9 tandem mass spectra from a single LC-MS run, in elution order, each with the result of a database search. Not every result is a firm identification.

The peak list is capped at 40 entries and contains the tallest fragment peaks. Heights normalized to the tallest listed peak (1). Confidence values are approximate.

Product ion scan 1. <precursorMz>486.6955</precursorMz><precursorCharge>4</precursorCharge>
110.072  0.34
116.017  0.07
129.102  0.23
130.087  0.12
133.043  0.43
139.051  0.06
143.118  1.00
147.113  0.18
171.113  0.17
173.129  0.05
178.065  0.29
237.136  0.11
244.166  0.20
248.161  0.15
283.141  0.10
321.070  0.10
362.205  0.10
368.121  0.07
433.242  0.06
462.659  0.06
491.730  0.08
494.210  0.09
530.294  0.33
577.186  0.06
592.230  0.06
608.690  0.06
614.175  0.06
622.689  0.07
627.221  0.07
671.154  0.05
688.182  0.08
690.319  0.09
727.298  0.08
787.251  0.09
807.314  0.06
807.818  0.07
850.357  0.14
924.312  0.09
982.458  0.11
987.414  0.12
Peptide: AVC(cam)C(cam)DDHVHC(cam)C(cam)PANTK
Probability correct: 75%
Alternatives: something else, 25%
Fragment matches: {"147.11": "y1+", "248.16": "y2+", "362.21": "y3+", "433.24": "y4+", "530.29": "y5+", "690.32": "y6+", "850.36": "y7+", "987.41": "y8+", "494.21": "y8++", "727.30": "y12++", "807.31": "y13++", "171.11": "b2+", "129.10": "y1-H2O+", "130.09": "y1-NH3+", "143.12": "a2+", "237.14": "internal HV", "283.14": "internal PAN", "321.07": "internal C(cam)C(cam)", "368.12": "internal DDH", "110.07": "immonium H", "133.04": "immonium C(cam)", "807.82": "y13++ M+1"}

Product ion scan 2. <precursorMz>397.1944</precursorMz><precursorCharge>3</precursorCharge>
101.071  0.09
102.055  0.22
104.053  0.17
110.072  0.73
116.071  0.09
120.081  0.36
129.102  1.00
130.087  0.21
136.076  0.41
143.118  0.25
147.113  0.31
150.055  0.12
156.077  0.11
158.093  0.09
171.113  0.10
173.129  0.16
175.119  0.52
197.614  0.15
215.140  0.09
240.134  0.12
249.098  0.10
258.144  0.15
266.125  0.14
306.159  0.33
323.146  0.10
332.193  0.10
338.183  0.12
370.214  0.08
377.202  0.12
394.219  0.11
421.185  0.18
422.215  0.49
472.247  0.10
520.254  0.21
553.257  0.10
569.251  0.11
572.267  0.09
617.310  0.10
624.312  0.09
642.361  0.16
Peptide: VDKGGDPVDMR at M+1
Probability correct: 99%
Alternatives: none found
Fragment matches: {"175.12": "y1+", "306.16": "y2+", "421.19": "y3+", "520.25": "y4+", "617.31": "y5+", "572.27": "b6+", "158.09": "y1-NH3+", "104.05": "immonium M"}

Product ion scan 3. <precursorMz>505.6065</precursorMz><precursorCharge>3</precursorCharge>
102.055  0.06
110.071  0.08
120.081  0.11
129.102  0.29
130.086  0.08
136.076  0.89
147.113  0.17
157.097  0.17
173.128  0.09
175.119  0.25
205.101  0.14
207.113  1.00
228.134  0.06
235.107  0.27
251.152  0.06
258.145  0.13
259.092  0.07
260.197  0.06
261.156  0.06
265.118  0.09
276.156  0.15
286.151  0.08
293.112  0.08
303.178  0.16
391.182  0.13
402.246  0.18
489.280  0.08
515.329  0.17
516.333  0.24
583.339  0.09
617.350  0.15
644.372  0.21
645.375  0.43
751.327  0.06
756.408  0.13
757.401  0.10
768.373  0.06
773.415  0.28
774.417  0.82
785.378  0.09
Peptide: unknown

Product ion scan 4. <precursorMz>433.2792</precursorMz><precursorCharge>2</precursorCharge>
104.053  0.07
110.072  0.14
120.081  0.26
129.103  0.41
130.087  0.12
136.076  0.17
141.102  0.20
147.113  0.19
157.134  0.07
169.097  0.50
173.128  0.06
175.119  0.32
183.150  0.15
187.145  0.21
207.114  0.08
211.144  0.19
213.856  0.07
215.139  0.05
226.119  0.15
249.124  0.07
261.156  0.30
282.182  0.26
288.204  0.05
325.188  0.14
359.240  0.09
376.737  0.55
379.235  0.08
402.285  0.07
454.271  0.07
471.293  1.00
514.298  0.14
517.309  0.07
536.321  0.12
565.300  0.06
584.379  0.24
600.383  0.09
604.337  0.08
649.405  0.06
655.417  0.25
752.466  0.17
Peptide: IPAIPINK
Probability correct: 99%
Alternatives: none found
Fragment matches: {"147.11": "y1+", "261.16": "y2+", "471.29": "y4+", "584.38": "y5+", "655.42": "y6+", "752.47": "y7+", "376.74": "y7++", "211.14": "b2+", "282.18": "b3+", "129.10": "y1-H2O+", "130.09": "y1-NH3+", "454.27": "y4-NH3+", "183.15": "a2+", "141.10": "internal PA-CO", "169.10": "internal PA", "325.19": "internal PIN", "379.24": "internal PAIP"}

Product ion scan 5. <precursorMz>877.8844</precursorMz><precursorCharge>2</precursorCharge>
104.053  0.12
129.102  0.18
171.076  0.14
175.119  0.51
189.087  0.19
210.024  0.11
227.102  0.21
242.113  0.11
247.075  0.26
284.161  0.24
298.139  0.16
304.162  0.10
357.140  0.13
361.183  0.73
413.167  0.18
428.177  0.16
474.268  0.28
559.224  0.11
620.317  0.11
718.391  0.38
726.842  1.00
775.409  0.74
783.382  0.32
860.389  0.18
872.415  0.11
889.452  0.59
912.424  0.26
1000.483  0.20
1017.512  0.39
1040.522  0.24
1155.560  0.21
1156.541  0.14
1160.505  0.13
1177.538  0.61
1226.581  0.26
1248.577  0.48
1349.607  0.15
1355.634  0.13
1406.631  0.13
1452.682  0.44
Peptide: MDTGTAC(cam)QNGPFLGER at M+1
Probability correct: 99%
Alternatives: none found
Fragment matches: {"175.12": "y1+", "304.16": "y2+", "361.18": "y3+", "474.27": "y4+", "718.39": "y6+", "775.41": "y7+", "889.45": "y8+", "1017.51": "y9+", "1177.54": "y10+", "1248.58": "y11+", "247.08": "b2+", "1000.48": "y9-NH3+", "1160.51": "y10-NH3+", "559.22": "b6-H2O+", "104.05": "immonium M"}

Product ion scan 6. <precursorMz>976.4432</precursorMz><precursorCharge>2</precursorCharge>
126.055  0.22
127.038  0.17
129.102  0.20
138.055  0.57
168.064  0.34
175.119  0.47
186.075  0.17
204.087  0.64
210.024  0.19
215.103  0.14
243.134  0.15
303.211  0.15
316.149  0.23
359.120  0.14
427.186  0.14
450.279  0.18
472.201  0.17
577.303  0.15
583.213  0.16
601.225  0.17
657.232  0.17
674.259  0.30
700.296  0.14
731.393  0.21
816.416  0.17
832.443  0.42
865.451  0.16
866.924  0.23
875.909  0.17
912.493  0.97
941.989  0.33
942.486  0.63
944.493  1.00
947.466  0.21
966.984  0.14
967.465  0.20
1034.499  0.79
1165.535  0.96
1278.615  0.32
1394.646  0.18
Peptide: SDIENDIMSDTSGHFKR
Probability correct: 75%
Alternatives: something else, 25%
Fragment matches: {"175.12": "y1+", "303.21": "y2+", "450.28": "y3+", "731.39": "y6+", "832.44": "y7+", "947.47": "y8+", "1034.50": "y9+", "1165.54": "y10+", "1278.62": "y11+", "316.15": "b3+", "674.26": "b6+", "427.19": "b4-H2O+", "657.23": "b6-NH3+", "359.12": "internal END", "472.20": "internal DIEN"}

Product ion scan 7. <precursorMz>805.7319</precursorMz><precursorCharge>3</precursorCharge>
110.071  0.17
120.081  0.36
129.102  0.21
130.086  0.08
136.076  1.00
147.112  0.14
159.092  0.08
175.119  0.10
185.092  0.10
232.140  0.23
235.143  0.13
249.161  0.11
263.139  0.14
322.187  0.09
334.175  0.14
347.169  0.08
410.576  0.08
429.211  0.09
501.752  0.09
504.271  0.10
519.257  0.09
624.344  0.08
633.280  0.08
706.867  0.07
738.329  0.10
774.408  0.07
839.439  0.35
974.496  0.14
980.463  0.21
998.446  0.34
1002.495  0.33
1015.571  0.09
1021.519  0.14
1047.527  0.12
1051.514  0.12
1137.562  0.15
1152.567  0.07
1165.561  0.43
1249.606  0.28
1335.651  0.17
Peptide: QRPIETNYYPMTTMAILEDK at M+1
Probability correct: 90%
Alternatives: none found
Fragment matches: {"147.11": "y1+", "504.27": "y4+", "1021.52": "y9+", "1152.57": "y10+", "1249.61": "y11+", "624.34": "b5+", "839.44": "b7+", "1002.50": "b8+", "501.75": "b8++", "1165.56": "b9+", "129.10": "y1-H2O+", "130.09": "y1-NH3+", "974.50": "a8+", "1137.56": "a9+", "136.08": "immonium Y"}

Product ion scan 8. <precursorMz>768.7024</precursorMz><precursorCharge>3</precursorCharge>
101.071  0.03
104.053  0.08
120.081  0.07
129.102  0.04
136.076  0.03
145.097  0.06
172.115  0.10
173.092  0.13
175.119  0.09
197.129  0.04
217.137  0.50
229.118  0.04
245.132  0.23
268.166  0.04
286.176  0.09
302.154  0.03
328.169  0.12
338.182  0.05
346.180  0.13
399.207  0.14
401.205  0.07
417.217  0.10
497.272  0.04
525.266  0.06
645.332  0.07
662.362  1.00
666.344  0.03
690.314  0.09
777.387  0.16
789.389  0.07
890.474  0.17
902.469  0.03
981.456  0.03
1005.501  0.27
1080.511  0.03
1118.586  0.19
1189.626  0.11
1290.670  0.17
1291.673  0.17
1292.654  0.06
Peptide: AGTHWLWEVSSM(ox)LVNQSADR at M+1
Probability correct: 90%
Alternatives: none found
Fragment matches: {"175.12": "y1+", "690.31": "y6+", "789.39": "y7+", "902.47": "y8+", "525.27": "y9++", "666.34": "b6+", "981.46": "b8+", "1080.51": "b9+", "101.07": "a2+", "104.05": "immonium M"}

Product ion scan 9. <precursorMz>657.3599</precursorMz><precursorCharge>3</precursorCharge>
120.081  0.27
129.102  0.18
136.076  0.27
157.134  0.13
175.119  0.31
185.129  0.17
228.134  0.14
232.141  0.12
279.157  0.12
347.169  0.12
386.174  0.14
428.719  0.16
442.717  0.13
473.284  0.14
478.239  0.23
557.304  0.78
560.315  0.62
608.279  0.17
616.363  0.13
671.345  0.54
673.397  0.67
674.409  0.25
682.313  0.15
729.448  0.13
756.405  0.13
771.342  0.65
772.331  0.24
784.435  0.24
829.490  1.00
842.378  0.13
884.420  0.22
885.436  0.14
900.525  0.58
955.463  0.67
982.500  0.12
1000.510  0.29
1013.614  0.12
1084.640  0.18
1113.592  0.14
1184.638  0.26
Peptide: AGHDINYIAIAGVLSQLGR at M+2
Probability correct: 99%
Alternatives: none found
Fragment matches: {"175.12": "y1+", "232.14": "y2+", "473.28": "y4+", "560.32": "y5+", "673.40": "y6+", "829.49": "y8+", "900.53": "y9+", "1013.61": "y10+", "1084.64": "y11+", "608.28": "b6+", "771.34": "b7+", "386.17": "b7++", "884.42": "b8+", "442.72": "b8++", "955.46": "b9+", "478.24": "b9++", "157.13": "internal IA-CO", "185.13": "internal IA", "228.13": "internal IN", "136.08": "immonium Y"}

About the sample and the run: The sample was taken from Dreissena rostriformis bugensis. Digestive gland lysed in urea/thiourea/CHAPS buffer, sonicated, reduced, alkylated and trypsin-digested in solution; nano-LC on PepMap C18 (50 cm) with 170 min gradient; Q Exactive HF-X data-dependent acquisition, top 15. Experimental condition: material: digestive gland. Protease for the digest: trypsin. Data acquired on Q Exactive HF-X.